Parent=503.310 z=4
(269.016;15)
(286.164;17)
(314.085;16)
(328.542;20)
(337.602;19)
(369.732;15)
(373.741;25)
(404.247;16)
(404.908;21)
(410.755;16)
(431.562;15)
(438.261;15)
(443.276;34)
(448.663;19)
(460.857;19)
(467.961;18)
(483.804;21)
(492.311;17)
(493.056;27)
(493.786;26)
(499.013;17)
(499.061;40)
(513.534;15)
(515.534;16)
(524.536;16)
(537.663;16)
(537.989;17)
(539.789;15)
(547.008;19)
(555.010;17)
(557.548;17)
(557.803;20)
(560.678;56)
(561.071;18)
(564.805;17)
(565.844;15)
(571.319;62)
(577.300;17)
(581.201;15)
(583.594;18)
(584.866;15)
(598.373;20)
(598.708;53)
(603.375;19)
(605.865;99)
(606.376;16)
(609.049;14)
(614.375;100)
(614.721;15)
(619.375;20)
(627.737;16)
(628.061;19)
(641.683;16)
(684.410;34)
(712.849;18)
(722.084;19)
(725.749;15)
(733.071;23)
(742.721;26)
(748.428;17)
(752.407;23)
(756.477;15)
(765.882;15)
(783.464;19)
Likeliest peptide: (+42.01)-SALTRLVPFGRVGGRLLR
How sure: probable
Chemical formula: C90H156N30O22
Share of listed intensity explained: 28%
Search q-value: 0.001
Protein's organism: Mus musculus
Identified fragments: b5(2+) (286.164) | y9(3+) (328.542) | y9-17(2+) (483.804) | y9(2+) (492.311) | y10(2+) (565.844) | b5 (571.319) | y11-17(2+) (605.865) | y11(2+) (614.375) | y17(3+) (627.737) | b6 (684.410) | b7 (783.464)

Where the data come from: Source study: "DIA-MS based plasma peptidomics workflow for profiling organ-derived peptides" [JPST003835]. Derived from Mus musculus. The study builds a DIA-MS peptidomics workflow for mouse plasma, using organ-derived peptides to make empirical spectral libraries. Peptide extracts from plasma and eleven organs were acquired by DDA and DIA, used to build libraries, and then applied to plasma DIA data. Conditions of this sample: material: kidney; extract: endogenous peptide extract. No protease was added before measurement. Spectra were acquired on timsTOF HT.